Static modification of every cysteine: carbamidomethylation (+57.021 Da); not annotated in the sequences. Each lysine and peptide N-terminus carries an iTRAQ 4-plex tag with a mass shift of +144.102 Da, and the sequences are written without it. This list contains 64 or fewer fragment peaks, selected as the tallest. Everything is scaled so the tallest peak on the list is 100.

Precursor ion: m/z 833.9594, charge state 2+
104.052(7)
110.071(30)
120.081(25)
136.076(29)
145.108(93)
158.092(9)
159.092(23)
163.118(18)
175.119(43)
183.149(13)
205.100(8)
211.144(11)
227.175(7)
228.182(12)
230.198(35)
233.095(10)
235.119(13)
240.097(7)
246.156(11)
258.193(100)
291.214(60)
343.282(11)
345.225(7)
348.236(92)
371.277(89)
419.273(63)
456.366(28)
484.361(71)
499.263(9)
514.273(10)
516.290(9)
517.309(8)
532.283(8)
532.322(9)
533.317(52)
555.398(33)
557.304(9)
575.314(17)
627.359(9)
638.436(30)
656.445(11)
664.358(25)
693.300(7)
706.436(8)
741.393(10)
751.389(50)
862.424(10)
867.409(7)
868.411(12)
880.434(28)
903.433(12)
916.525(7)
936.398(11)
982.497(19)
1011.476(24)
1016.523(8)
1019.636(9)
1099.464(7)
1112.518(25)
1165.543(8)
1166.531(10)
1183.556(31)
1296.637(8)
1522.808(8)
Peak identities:
imm. M 104.052
whole tag 145.108
internal TM-CO 205.100
internal LL 227.175
a1+ 230.198
internal TM 233.095
b1+ 258.193
y1+ 291.214
a2+ 343.282
y2+ 348.236
b2+ 371.277
y3+ 419.273
a3+ 456.366
b3+ 484.361
y4-NH3+ 516.290
y4+ 533.317
b4+ 555.398
b5-H2O+ 638.436
b5+ 656.445
y5+ 664.358
y6+ 751.389
y7-H2O+ 862.424
y7+ 880.434
b7+ 916.525
y8+ 1011.476
y9+ 1112.518
y10-H2O+ 1165.543
y10-NH3+ 1166.531
y10+ 1183.556
y11+ 1296.637
Sequence: LLLATMESMNAGK (firm, 99%)
Modified residues: only the fixed ones
Chemical formula: C66[13C]6H127N17[15N]2O21S2
Calculated monoisotopic mass: 1665.9037 Da
Error: +0.3 ppm
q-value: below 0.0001
Source protein: Aldehyde dehydrogenase, cytosolic 1 (Aldh1a7, O35945)
Protein positions: 101-113
Observed mass: 1665.904 Da
Residues the ladder does not order: none

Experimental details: Species: Mus musculus. Digest: trypsin. Acquisition instrument: Q Exactive.